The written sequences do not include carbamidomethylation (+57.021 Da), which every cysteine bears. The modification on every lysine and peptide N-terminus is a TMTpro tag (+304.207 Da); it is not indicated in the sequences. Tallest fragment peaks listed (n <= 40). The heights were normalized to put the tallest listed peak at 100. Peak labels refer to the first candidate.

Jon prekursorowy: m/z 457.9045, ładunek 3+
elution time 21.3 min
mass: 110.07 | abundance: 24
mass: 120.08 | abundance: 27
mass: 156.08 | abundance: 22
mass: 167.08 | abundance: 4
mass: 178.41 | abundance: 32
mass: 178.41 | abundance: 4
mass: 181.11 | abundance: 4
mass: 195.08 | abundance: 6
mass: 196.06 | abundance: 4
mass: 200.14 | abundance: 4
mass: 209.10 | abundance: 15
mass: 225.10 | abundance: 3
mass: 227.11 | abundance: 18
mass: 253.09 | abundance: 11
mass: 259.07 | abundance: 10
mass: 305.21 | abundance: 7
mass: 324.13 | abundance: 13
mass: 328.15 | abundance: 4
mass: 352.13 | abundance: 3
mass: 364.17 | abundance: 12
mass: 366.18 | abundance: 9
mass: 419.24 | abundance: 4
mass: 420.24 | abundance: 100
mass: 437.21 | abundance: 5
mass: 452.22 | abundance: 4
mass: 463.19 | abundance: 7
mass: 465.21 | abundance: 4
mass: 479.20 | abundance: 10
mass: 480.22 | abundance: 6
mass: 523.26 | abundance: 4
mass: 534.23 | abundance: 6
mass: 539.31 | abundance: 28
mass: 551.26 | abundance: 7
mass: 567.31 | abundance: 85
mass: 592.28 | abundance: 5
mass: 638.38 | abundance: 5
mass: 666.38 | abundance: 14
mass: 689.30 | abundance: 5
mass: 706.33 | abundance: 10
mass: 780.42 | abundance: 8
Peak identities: 156.08: y1+ +H | 227.11: y2+ +A | 364.17: y3+ +H | 479.20: y4+ +D | 592.28: y5+ +L | 706.33: y6+ +N | 420.24: b1+ +D | 567.31: b2+ +F | 666.38: b3+ +V | 780.42: b4+ +N | 209.10: y2-H2O+ | 689.30: y6-NH3+ | 539.31: a2+ | 638.38: a3+ | 452.22: precursor-NH3+++ | 225.10: int. DH-CO | 253.09: int. DH | 324.13: int. DHA | 366.18: int. LDH | 437.21: int. LDHA | 480.22: int. NLDH | 110.07: imm H | 120.08: imm F | 305.21: whole tag
Possible sequences:
1) DFVNLDHAH	99%
Modifications: only the fixed ones
Elemental formula: C55[13C]7H91N15[15N]2O18
Calculated monoisotopic mass: 1370.6904 Da
Precursor mass error: +1.0 ppm
Matched intensity: 81%
Bonds covered: 8 of 8
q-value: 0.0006
Protein match: Programmed cell death protein 2-like (PDCD2L, Q9BRP1)
Residues: 200-208
Observed mass: 1370.692 Da

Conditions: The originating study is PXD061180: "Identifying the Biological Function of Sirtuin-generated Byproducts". Source organism: Homo sapiens. Sample conditions: strain: HCT116; material: cell lysate; extract: soluble fraction after 48-58 °C heat gradient; multiplexed treatments: water control, O-acetyl-ADP-ribose, ADP-ribose, nicotinamide, NAD, AMP (1 mM each). Proteolytic enzyme: trypsin. Acquisition: HCD on Orbitrap Fusion Lumos.